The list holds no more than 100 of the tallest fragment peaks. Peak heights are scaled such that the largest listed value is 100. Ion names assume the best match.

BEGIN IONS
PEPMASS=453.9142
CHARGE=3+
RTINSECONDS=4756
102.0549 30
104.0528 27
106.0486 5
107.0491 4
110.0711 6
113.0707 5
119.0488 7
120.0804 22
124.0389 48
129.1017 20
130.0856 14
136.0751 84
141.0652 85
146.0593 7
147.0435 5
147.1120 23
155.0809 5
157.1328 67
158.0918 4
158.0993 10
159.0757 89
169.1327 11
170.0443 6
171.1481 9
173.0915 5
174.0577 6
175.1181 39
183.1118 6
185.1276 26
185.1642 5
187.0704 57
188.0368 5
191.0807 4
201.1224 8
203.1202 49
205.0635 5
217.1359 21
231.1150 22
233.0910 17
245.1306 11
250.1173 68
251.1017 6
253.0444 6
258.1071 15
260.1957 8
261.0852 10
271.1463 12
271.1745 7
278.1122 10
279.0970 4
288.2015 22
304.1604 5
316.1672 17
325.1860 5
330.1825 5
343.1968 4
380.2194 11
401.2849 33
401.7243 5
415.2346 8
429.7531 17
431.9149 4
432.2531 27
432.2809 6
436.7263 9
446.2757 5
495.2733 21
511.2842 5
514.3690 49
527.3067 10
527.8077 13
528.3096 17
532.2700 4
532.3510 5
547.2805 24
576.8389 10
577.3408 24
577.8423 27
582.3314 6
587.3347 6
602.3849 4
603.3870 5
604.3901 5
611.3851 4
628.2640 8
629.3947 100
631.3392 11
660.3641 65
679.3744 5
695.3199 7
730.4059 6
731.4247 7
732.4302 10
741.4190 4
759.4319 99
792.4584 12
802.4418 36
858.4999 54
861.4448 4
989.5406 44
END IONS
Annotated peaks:
147.11,y1 +K
432.25,y3 +RE
547.28,y4 +D
660.36,y5 +I
759.43,y6 +V
380.22,y6^2+
858.50,y7 +V
429.75,y7^2+
989.54,y8 +M
495.27,y8^2+
587.33,y10^2+ +AI
187.07,b2 +GE
258.11,b3 +A
129.10,y1-H2O
130.09,y1-NH3
741.42,y6-H2O
159.08,a2
316.17,internal AIM
330.18,internal MVV
415.23,internal AIMV
102.05,E immonium
104.05,M immonium
Peptide: GEAIMVVIDREK 0.99
Modified residues: none
Molecular formula: C58H102N16O19S
Monoisotopic mass: 1358.7228 Da
Error: -1.5 ppm
Matched intensity: 35%
Bonds covered: 9 of 11
Neutral mass: 1358.721 Da
Apparently also in the isolation window: NYDLLLR, 2+, precursor 453.76. Ions: y1 175.12, b2 278.11, y2 288.20, y3 401.28, y4 514.37, y5 629.39, y6 792.46

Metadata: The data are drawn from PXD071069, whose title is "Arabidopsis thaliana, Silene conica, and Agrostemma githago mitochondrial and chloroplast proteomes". The study asks how loss of mitochondrial tRNA and ribosomal protein genes has reshaped the mitochondrial translation machinery, by comparing proteomes of purified mitochondria, purified chloroplasts and total leaf tissue across flowering plants with different mitochondrial gene content. Two biological replicates were taken per species and sample type. This subset holds the Arabidopsis thaliana purified chloroplast replicates. Recorded for this sample: organism: Arabidopsis thaliana; strain: Col-0; material: purified chloroplasts from rosette leaves; time: about 9 weeks after sowing; medium: potting mix, short day (10 h light); extract: PreOmics iST lysis, S-trap tryptic digest. The sample was digested using trypsin. Peptides were fragmented with HCD and the spectra were recorded on Q Exactive HF.